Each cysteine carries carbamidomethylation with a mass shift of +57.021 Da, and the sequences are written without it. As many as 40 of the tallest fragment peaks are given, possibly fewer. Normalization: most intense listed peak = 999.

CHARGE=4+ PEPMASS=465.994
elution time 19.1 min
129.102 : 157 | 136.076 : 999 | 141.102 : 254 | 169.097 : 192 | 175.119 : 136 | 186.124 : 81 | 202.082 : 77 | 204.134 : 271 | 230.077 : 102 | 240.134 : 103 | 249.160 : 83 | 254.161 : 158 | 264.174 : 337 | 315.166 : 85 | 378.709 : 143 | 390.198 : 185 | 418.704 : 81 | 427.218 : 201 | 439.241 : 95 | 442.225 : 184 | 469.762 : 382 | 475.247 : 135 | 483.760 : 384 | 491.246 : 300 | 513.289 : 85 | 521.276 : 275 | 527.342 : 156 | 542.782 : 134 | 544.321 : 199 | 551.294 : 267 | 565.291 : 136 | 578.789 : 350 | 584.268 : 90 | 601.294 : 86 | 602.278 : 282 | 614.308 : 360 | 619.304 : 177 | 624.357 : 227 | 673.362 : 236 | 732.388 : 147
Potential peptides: {"RPGQGKNN[Deamidated]IYIQTGEGK": "50%", "RPGQGKN[Deamidated]NIYIQTGEGK": "45%"}
Protein match: Matrix-associated zinc metalloprotease FibA (fibA, Q1CZD2) | Position in protein: 661-677
Peak annotations (top candidate):
129.102 : 157 [y1-H2O] | 136.076 : 999 [immonium Y] | 141.102 : 254 [unknown] | 169.097 : 192 [unknown] | 175.119 : 136 [unknown] | 186.124 : 81 [y2-H2O] | 202.082 : 77 [int. NN[Deamidated]-CO] | 204.134 : 271 [y2] | 230.077 : 102 [int. NN[Deamidated]] | 240.134 : 103 [unknown] | 249.160 : 83 [unknown] | 254.161 : 158 [b2] | 264.174 : 337 [unknown] | 315.166 : 85 [y3-H2O] | 378.709 : 143 [unknown] | 390.198 : 185 [y4] | 418.704 : 81 [b8-NH3++] | 427.218 : 201 [b8++] | 439.241 : 95 [b4] | 442.225 : 184 [unknown] | 469.762 : 382 [unknown] | 475.247 : 135 [b9-NH3++] | 483.760 : 384 [b9++] | 491.246 : 300 [y5] | 513.289 : 85 [unknown] | 521.276 : 275 [unknown] | 527.342 : 156 [unknown] | 542.782 : 134 [unknown] | 544.321 : 199 [unknown] | 551.294 : 267 [unknown] | 565.291 : 136 [b10++] | 578.789 : 350 [unknown] | 584.268 : 90 [unknown] | 601.294 : 86 [y6-H2O] | 602.278 : 282 [y6-NH3] | 614.308 : 360 [unknown] | 619.304 : 177 [y6] | 624.357 : 227 [b6] | 673.362 : 236 [unknown] | 732.388 : 147 [y7]

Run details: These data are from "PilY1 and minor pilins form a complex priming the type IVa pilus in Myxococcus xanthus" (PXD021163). Sample: Myxococcus xanthus DK 1622. Protease used: trypsin. For these measurements the instrument was Q Exactive.